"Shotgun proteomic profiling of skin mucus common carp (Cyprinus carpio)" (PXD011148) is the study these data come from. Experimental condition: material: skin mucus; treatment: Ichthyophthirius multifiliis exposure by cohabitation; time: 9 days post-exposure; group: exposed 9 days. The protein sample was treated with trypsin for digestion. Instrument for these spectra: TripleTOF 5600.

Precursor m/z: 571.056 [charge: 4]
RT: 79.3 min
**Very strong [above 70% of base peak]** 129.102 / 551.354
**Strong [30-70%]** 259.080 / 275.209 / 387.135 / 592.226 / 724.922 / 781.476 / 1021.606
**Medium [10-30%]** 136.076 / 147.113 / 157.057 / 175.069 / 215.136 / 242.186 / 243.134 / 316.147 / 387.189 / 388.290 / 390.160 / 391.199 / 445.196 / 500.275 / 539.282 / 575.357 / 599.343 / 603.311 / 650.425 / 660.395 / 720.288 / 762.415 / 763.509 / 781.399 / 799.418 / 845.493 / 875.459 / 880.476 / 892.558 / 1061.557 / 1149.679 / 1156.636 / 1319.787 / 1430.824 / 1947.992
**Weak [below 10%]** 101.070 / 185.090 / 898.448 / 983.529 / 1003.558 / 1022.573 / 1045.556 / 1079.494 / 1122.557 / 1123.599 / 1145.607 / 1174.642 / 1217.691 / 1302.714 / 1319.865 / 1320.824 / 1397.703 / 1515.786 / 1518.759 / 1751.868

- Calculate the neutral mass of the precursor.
  Taking the proton mass 1.00728 off the m/z and then multiplying by 4 gives 2280.195 Da.

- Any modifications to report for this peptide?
  Yes - oxidation on M5.

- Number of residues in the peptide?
  Its length is 19 residues.

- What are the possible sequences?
  SDLEM(ox)QIEGLKEELVYLKK
Probability: 99%
Could also be: none found

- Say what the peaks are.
  101.070 [imm Q], 129.102 [y(1)-H2O], 136.076 [imm Y], 147.113 [y(1)], 175.069 [a(2)], 242.186 [int(LK)], 243.134 [int(LE)], 275.209 [y(2)], 316.147 [b(3)], 387.189 [int(KEE)], 388.290 [y(3)], 445.196 [b(4)], 500.275 [int(LKEE)], 551.354 [y(4)], 575.357 [y(9)^2], 592.226 [b(5)], 650.425 [y(5)], 660.395 [y(11)^2], 720.288 [b(6)], 724.922 [y(12)^2], 763.509 [y(6)], 781.476 [y(13)^2], 845.493 [y(14)^2], 892.558 [y(7)], 983.529 [y(16)^2], 1021.606 [y(8)], 1149.679 [y(9)], 1319.787 [y(11)], 1430.824 [y(12)-H2O]